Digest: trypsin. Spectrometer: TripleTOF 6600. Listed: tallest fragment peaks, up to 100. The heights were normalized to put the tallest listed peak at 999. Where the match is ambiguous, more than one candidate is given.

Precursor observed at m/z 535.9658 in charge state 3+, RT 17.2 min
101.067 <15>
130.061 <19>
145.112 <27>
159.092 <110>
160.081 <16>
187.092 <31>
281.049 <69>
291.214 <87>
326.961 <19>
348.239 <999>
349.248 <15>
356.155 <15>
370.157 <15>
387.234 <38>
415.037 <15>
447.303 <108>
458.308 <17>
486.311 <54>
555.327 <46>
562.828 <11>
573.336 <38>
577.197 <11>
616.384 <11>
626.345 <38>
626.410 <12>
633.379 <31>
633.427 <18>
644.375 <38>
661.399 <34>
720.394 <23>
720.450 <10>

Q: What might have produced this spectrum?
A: (+144.10)-IEVSAQNSWVGK(+144.10), almost certain, 99%

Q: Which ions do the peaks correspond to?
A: 291.214 -> y1; 348.239 -> y2; 447.303 -> y3; 633.379 -> y4; 387.234 -> b2; 486.311 -> b3; 573.336 -> b4; 644.375 -> b5; 555.327 -> b4-H2O; 458.308 -> a3; 159.092 -> imm(W)

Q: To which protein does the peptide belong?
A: Triosephosphate isomerase (COLO4_17255, A0A1R3JDK2), residues 111 to 122.

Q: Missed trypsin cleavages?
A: No missed cleavages.

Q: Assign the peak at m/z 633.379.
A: The signal at m/z 633.379 is annotated y4: the last 4 residues (WVGK), charge 1+.